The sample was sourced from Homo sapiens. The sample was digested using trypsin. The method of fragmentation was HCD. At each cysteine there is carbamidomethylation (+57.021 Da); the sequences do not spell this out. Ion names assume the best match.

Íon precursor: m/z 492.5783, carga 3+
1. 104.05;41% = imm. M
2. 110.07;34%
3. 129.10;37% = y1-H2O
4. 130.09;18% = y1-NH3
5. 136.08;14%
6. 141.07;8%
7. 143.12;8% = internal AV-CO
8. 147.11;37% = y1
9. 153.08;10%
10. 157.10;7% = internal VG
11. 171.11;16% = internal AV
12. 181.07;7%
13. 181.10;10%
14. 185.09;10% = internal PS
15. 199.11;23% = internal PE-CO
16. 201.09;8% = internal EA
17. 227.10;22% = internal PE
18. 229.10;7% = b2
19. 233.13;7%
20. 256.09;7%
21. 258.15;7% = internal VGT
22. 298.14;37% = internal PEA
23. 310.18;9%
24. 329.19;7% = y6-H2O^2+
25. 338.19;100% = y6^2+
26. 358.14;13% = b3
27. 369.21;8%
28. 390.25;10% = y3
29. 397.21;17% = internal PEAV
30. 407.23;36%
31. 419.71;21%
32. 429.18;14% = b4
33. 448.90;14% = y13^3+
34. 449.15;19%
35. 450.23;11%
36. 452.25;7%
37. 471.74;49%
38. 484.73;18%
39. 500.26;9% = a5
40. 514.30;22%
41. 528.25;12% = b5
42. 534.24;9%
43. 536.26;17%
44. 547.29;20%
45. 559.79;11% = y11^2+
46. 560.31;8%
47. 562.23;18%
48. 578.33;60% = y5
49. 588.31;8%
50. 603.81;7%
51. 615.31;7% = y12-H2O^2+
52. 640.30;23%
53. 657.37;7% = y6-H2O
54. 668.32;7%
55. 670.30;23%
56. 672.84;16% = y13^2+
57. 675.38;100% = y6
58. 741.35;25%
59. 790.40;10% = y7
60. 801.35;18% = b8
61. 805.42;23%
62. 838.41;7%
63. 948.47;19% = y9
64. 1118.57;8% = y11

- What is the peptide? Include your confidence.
  MPEAVGTDPSTSRK
Chance of being right: 99%